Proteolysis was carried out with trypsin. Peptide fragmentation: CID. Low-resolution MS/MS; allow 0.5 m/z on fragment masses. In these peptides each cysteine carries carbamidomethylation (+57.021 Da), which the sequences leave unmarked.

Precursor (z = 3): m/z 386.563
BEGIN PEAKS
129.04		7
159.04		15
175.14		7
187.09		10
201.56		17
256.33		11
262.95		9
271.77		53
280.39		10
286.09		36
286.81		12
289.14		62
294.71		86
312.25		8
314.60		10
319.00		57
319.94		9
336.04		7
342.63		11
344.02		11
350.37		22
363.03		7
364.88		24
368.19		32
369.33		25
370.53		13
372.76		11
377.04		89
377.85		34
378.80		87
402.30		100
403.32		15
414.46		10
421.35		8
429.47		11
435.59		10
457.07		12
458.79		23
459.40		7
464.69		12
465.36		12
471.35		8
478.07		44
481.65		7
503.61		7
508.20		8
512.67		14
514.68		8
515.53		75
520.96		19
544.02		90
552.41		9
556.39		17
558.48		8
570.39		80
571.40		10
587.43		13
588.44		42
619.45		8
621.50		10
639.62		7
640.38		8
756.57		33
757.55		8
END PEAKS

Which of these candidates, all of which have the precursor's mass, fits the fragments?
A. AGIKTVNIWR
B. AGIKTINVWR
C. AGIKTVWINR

The answer is C, AGIKTVWINR. The matched b and y ions number 13 for A, 8 for B and 18 for C.

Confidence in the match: 0.99
Identified fragments: b2 129.04 | W immonium 159.04 | y1 175.14 | b6++ 286.09 | y2 289.14 | y4++ 294.71 | y9+++ 363.03 | b7++ 378.80 | y3 402.30 | y3 13C 403.32 | b8++ 435.59 | y7++ 458.79 | b5 471.35 | y8++ 515.53 | y9++ 544.02 | b6-H2O 552.41 | b6 or y4-H2O 570.39 | y4 588.44 | b7 756.57 | b7 13C 757.55